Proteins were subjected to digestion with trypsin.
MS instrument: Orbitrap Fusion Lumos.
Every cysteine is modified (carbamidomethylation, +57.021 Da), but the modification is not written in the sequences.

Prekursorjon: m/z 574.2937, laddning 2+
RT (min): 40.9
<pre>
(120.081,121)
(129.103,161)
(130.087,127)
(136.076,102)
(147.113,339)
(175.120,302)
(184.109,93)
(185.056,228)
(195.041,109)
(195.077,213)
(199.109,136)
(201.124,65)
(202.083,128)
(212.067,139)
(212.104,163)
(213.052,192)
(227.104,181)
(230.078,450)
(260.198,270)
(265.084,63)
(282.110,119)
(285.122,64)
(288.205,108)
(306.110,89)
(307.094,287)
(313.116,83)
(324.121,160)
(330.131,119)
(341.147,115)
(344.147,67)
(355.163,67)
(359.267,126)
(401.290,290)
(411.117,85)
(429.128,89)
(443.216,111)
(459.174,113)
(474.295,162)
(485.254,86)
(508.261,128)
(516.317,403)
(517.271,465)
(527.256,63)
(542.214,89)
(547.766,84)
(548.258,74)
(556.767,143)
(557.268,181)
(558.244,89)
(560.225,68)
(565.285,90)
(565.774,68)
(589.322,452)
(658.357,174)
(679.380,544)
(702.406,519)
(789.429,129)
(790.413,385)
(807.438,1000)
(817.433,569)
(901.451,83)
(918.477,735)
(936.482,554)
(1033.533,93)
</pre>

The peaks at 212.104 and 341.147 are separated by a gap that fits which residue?
A residue mass of 129.043, that of glutamate (E), matches the observed gap of 129.043.

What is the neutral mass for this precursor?
Applying (m/z − 1.00728) × 2 yields 1146.573 Da.

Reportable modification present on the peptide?
No modification to report.

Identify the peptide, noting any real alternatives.
1. NPEQYDLIR [almost certain]

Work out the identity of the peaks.
136.076 (immonium Y), 175.120 (y1), 184.109 (a2), 195.077 (b2-NH3), 199.109 (PE-CO internal), 212.104 (b2), 227.104 (PE internal), 288.205 (y2), 324.121 (b3-NH3), 341.147 (b3), 355.163 (PEQ internal), 401.290 (y3), 508.261 (y8-H2O++), 516.317 (y4), 517.271 (y8++), 565.285 (prec-H2O++), 565.774 (prec-NH3++), 679.380 (y5), 789.429 (y6-H2O), 790.413 (y6-NH3), 807.438 (y6), 918.477 (y7-H2O), 936.482 (y7), 1033.533 (y8)